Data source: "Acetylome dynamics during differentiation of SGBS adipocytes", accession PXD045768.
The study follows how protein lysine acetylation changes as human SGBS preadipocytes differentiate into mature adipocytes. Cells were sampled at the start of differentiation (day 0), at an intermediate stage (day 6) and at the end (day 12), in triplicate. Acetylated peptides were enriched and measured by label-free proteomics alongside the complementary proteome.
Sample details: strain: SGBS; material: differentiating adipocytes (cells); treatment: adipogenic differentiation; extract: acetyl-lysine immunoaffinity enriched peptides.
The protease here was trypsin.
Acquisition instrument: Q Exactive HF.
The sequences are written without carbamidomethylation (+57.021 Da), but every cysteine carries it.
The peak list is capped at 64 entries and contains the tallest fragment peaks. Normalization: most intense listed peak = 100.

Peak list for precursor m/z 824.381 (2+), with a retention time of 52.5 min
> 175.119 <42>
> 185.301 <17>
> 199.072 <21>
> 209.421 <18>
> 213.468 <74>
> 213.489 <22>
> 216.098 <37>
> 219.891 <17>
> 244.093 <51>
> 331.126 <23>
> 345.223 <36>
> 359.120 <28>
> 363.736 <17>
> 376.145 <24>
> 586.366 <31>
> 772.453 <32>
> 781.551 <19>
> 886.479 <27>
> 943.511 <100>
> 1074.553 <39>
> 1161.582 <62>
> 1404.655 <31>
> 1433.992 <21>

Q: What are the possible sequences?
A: NEDQSMGNWQIK[Acetyl]R 99%

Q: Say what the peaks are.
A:
175.119	y1
345.223	y2
586.366	y4
772.453	y5
943.511	y7
1074.553	y8
1161.582	y9
1404.655	y11
244.093	b2
359.120	b3
216.098	a2
331.126	a3

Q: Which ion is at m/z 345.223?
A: The signal at m/z 345.223 is annotated y2: the last 2 residues (KR), charge 1+.

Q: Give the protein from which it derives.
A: Prelamin-A/C (LMNA, P02545), residues 459 to 471.

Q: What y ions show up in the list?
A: y1, y2, y4, y5, y7, y8, y9 and y11.